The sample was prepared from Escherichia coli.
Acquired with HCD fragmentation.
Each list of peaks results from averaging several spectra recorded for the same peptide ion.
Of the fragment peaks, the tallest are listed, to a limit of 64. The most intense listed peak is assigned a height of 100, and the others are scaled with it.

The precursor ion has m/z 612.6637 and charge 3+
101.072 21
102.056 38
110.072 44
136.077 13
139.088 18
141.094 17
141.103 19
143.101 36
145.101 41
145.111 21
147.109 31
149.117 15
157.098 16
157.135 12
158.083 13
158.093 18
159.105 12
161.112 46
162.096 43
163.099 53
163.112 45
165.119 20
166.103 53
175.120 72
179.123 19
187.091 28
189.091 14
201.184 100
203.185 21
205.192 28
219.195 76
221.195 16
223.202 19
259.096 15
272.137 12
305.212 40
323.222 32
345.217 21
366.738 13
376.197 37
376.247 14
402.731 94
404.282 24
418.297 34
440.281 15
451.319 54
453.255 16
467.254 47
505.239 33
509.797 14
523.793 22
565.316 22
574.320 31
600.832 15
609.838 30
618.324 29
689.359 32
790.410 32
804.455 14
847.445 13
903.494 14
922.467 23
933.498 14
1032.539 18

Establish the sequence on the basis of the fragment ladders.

The neutral mass of the precursor (m/z 612.6637, 3+) is 1834.969 Da.

y series, C-terminal residue first, counted from water plus a proton (19.018):
y1 175.120: +156.102 = R
y3 376.197: +201.077 = a gap, perhaps N + S
y4 505.239: +129.042 = E
y5 618.324: +113.085 = L/I
y6 689.359: +71.035 = A
y7 790.410: +101.051 = T
y8 903.494: +113.084 = L/I
y9 1032.539: +129.045 = E
What is left from the last y ion to MH+: 803.44 = an open gap

b series, N-terminal end first, starting from the mass of a proton (1.007):
b1 418.297: +417.290 = L/I with the terminal +304.21
b? 804.455: +386.158 = an open gap
b? 933.498: +129.043 = E

Combined: (itraq8)-L{386.158}ELTALE{201.077}R. These steps give only the mass of each gap. I and L are not distinguished.

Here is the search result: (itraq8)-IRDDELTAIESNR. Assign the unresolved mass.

386.158 = RDD (calculated 386.155)
201.077 = SN (calculated 201.075)
Peptide mass: 1834.969 Da (calculated).

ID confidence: confident, 99%
Ions assigned: 102.056 [imm(E)] | 158.093 [y1-NH3] | 175.120 [y1] | 272.137 [y2-NH3] | 305.212 [cleaved tag] | 345.217 [b3++] | 376.197 [y3] | 402.731 [b4++] | 418.297 [b1] | 467.254 [b5++] | 505.239 [y4] | 523.793 [b6++] | 565.316 [b7-H2O++] | 574.320 [b7++] | 600.832 [b8-H2O++] | 609.838 [b8++] | 618.324 [y5] | 689.359 [y6] | 790.410 [y7] | 804.455 [b4] | 903.494 [y8] | 933.498 [b5] | 1032.539 [y9]